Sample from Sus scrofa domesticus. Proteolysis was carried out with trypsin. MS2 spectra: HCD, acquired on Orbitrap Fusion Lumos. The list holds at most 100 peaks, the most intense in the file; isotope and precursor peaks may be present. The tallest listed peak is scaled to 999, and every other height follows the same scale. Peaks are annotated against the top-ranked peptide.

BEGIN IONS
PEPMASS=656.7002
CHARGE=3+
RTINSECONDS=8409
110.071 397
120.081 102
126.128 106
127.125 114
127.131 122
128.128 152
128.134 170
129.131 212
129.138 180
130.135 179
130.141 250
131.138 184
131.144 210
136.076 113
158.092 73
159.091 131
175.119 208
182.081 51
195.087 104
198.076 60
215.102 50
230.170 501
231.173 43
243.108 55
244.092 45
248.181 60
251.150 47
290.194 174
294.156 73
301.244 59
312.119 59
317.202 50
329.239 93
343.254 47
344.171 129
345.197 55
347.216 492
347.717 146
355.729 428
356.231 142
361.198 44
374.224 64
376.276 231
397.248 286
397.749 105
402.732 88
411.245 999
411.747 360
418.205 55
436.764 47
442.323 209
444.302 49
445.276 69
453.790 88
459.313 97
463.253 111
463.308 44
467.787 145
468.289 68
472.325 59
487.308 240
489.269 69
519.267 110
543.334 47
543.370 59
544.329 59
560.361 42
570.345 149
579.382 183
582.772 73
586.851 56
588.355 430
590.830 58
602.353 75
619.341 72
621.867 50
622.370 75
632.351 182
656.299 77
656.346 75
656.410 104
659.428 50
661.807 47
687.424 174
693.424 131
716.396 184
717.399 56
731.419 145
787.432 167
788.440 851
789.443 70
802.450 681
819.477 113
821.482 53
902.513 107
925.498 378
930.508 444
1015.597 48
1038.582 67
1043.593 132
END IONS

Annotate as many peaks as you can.
175.119: y1 +R; 361.198: y2 +W; 519.267: y4 +SA; 632.351: y5 +L; 731.419: y6 +V; 788.440: y7 +G; 925.498: y8 +H; 463.253: y8²⁺; 1038.582: y9 +L; 317.202: b1 +(tmt)-S; 374.224: b2 +G; 487.308: b3 +L; 588.355: b4 +T; 687.424: b5 +V; 802.450: b6 +D; 930.508: b7 +Q; 1043.593: b8 +L; 590.830: b9²⁺ +H; 619.341: b10²⁺ +G; 158.092: y1-NH3; 344.171: y2-NH3; 570.345: b4-H2O; 459.313: a3; 560.361: a4; 659.428: a5; 902.513: a7; 1015.597: a8; 195.087: HG internal; 215.102: VD internal; 244.092: DQ internal; 251.150: LH internal; 294.156: HGV internal; 110.071: imm H; 159.091: imm W; 230.170: whole tag; 126.128: reporter ion; 127.125: reporter ion; 127.131: reporter ion; 128.128: reporter ion; 128.134: reporter ion; 129.131: reporter ion; 129.138: reporter ion; 130.135: reporter ion; 130.141: reporter ion; 131.138: reporter ion; 131.144: reporter ion; 231.173: whole tag isotope; 789.443: y7 isotope

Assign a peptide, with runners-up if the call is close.
(tmt)-SGLTVDQLHGVLSAWR, probability 0.99

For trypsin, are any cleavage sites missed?
There are none.

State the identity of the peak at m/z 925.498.
The peak at m/z 925.498 is y8: the last 8 residues (HGVLSAWR), charge 1+.

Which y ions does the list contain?
y1, y2, y4, y5, y6, y7, y8 and y9.